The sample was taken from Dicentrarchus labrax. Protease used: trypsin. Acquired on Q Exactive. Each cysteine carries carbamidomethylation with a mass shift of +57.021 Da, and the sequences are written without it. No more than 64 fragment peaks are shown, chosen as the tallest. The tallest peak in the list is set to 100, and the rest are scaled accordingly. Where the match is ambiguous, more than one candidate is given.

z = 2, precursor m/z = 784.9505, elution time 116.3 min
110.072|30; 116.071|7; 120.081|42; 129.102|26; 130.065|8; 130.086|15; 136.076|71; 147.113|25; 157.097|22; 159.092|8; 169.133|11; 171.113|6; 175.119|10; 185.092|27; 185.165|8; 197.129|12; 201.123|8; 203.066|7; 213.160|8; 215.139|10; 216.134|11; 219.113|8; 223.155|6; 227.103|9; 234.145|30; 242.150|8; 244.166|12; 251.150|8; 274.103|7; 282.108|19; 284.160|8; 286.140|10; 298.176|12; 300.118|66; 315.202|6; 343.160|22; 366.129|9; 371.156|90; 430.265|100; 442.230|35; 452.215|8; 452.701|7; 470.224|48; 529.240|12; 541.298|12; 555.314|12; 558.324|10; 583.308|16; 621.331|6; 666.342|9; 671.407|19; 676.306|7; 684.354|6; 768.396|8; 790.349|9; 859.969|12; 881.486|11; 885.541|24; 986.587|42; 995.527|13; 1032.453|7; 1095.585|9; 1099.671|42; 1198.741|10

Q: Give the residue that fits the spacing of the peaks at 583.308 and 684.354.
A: Delta = 101.046; match: threonine (T) (residue mass 101.048).

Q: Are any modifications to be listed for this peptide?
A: No, there is none to report.

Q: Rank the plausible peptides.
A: {"PSDAVLTTLLQPVSK": "99%"}

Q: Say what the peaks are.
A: 147.11 -> y1 +K; 234.15 -> y2 +S; 430.27 -> y4 +PV; 558.32 -> y5 +Q; 671.41 -> y6 +L; 885.54 -> y8 +TL; 986.59 -> y9 +T; 1099.67 -> y10 +L; 1198.74 -> y11 +V; 185.09 -> b2 +PS; 300.12 -> b3 +D; 371.16 -> b4 +A; 470.22 -> b5 +V; 583.31 -> b6 +L; 684.35 -> b7 +T; 129.10 -> y1-18; 130.09 -> y1-17; 216.13 -> y2-18; 315.20 -> y3-18; 541.30 -> y5-17; 282.11 -> b3-18; 452.22 -> b5-18; 666.34 -> b7-18; 157.10 -> a2; 343.16 -> a4; 442.23 -> a5; 555.31 -> a6; 169.13 -> internal-PV-28; 171.11 -> internal-AV; 185.17 -> internal-VL-28; 197.13 -> internal-PV; 203.07 -> internal-SD; 213.16 -> internal-VL; 215.14 -> internal-LT; 242.15 -> internal-LQ; 274.10 -> internal-SDA; 284.16 -> internal-PVS; 286.14 -> internal-DAV